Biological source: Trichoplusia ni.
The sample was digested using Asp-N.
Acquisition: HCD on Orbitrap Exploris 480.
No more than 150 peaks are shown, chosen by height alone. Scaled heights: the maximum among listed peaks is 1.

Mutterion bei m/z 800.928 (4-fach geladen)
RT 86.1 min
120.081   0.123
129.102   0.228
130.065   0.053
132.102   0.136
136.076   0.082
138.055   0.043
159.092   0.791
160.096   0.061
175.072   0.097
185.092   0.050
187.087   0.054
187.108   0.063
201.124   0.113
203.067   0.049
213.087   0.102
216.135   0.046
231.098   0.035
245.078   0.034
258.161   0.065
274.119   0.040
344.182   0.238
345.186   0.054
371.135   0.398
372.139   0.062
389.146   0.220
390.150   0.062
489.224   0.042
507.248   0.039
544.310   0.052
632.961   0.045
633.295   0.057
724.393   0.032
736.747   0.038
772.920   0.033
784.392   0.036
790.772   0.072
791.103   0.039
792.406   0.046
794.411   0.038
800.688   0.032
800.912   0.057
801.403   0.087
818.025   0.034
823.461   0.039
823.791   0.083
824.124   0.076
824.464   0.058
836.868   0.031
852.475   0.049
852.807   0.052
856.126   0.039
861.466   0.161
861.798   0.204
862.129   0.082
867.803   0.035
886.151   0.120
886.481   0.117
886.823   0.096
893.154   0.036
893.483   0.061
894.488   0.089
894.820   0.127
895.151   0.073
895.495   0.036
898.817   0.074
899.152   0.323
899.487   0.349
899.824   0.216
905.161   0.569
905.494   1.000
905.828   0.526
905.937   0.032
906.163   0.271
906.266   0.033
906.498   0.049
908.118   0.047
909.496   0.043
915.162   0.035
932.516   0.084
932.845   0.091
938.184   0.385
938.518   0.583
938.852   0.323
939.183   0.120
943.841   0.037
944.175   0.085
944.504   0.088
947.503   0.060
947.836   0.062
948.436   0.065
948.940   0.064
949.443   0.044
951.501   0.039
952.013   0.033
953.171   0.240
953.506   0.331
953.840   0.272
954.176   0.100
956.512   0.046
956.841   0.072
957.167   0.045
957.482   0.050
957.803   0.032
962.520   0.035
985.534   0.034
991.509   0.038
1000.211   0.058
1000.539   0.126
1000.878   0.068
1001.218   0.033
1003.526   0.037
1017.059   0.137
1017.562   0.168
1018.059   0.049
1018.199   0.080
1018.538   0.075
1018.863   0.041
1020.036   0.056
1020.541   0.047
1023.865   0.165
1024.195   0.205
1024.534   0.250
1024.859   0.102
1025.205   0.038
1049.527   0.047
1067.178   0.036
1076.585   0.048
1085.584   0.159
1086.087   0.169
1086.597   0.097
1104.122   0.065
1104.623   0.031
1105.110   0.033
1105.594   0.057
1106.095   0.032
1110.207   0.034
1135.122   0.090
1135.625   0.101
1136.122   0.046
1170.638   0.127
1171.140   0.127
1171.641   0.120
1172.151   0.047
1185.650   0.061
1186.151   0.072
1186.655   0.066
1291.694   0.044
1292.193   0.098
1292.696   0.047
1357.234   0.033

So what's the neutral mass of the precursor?
3199.683 Da, i.e. (m/z − 1.00728) × 4.

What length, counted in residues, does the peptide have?
Length: 29 residues.

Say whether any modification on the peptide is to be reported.
No modifications to list.

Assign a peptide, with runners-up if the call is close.
DSWVGTSKAVHSKLRLVSAEGSRLEYPDL - highly likely, 90%

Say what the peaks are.
905.49: y25+++ iso1
159.09: imm W
938.52: y26+++ iso1
905.16: y25+++
905.83: y25+++ iso2
371.14: b3-H2O+
938.18: y26+++
953.51: b26+++ iso1
938.85: y26+++ iso2
953.84: b26+++ iso2
906.16: y25+++ iso3
1024.53: b28+++ iso2
953.17: b26+++
344.18: y3+
389.15: b3+
1024.20: b28+++ iso1
1086.09: y19++ iso1
1017.56: y18++ iso1
1023.87: b28+++
1085.58: y19++
1017.06: y18++
132.10: y1+
1170.64: y21++
1171.14: y21++ iso1
1000.54: y27+++ iso1
1171.64: y21++ iso2
886.15: y24+++
939.18: y26+++ iso3
886.48: y24+++ iso1
1024.86: b28+++ iso3
213.09: int(PD)
1135.63: y20++ iso1
954.18: b26+++ iso3
1086.60: y19++ iso2
175.07: a2+
886.82: y24+++ iso2
1135.12: y20++
823.79: y22+++ iso1
136.08: imm Y
824.12: y22+++ iso2
898.82: b25+++
1000.88: y27+++ iso2
187.11: int(VS)
372.14: b3-H2O+ iso1
390.15: b3+ iso1
160.10: imm W iso1
824.46: y22+++ iso3
1000.21: y27+++
345.19: y3+ iso1
852.81: y23+++ iso1
185.09: int(PD-CO)
203.07: b2+
1018.06: y18++ iso2
852.48: y23+++
1076.59: b20++
1049.53: y9+
1172.15: y21++ iso3
1136.12: y20++ iso2
216.14: int(SK)
909.50: y16++
274.12: int(SW)
507.25: y4+
823.46: y22+++
1357.23: y25++
1001.22: y27+++ iso3

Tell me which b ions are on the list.
b2, b3, b20, b25, b26 and b28.

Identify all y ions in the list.
y1, y3, y4, y9, y16, y18, y19, y20, y21, y22, y23, y24, y25, y26 and y27.

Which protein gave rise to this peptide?
(E3-independent) E2 ubiquitin-conjugating enzyme (LOC113508721, A0A7E5X590), residues 144 to 172.

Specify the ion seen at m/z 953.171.
The ion at m/z 953.171 is b26+++, corresponding to the first 26 residues (DSWVGTSKAVHSKLRLVSAEGSRLEY), charge 3+.